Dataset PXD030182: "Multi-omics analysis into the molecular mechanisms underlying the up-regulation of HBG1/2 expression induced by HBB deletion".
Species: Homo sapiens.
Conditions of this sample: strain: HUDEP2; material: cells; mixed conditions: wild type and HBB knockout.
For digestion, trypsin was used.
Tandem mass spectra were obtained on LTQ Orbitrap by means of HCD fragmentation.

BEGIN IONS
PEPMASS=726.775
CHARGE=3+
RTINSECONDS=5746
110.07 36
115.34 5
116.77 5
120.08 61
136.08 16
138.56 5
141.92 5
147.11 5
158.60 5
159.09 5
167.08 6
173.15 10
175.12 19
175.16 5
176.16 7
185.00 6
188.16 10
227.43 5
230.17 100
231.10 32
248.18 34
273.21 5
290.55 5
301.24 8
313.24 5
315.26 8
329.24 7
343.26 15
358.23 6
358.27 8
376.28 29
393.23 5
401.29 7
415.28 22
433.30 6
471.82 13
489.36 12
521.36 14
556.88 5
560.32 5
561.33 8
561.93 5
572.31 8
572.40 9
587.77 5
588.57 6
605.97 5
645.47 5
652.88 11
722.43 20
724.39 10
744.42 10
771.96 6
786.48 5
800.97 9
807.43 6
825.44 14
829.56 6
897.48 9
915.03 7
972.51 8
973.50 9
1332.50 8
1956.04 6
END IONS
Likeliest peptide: [TMT6plex]-LK[TMT6plex]EIVAESDVM[Oxidation]LK[TMT6plex], high
Modified residues: a TMT 6/10/11-plex tag on the N-terminus, a TMT 6/10/11-plex tag on K2, oxidation on M11 and a TMT 6/10/11-plex tag on K13 | Chemical formula: C89[13C]12H175N18[15N]3O28S | Intensity explained: 35% | Cleavages seen: 9 of 12 | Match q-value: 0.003 | Protein: Cytosolic 5'-nucleotidase 3A (NT5C3A, Q9H0P0) | Location: 170-182 | Protein's organism: Homo sapiens | Neutral mass: 2177.303 Da | Order not shown by the fragments: K2-E3, E7-D9
Explained peaks: 376.28 y1, 489.36 y2, 343.26 b1, 829.56 b3, 415.28 b3^2, 471.82 b4^2, 521.36 b5^2, 556.88 b6^2, 722.43 b9^2, 771.96 b10^2, 358.27 y1-H2O, 572.40 y3-CH4SO, 315.26 a1, 230.17 intact tag